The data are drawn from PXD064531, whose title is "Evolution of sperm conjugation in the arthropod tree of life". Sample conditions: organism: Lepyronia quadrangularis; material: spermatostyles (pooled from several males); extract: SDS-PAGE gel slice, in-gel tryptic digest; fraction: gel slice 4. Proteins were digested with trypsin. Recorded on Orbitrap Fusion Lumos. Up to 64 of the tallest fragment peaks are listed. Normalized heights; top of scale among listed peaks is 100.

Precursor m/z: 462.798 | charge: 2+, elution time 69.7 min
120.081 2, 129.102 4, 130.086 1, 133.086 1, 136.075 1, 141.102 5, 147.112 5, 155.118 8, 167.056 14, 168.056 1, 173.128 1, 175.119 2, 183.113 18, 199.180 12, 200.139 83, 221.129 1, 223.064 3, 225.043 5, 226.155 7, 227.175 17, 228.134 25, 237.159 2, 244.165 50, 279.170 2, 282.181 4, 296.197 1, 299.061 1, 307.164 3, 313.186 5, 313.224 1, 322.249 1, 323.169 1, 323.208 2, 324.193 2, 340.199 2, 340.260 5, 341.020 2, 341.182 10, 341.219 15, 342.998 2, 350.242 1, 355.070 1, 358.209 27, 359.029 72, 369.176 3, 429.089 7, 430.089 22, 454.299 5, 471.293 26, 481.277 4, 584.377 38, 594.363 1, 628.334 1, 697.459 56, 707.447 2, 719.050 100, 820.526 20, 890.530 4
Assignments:
129.10 y1-H2O
130.09 y1-NH3
147.11 y1
226.16 b2-H2O
244.17 b2
323.21 y3-H2O
324.19 y3-NH3
340.20 b3-H2O
341.18 b3-NH3
341.22 y3
358.21 b3
454.30 y4
471.29 b4
584.38 b5
Peptide candidates:
1. K[Methyl]TNILPPK: highly likely
Modified residues: methylation on K1; Molecular formula: C43H77N11O11; Bonds covered: 5 of 7; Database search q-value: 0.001; Protein: Acetohydroxy-acid reductoisomerase (g.7066, A0A1B6FVA0); Observed mass: 923.581 Da; Residues the ladder does not order: K1-T2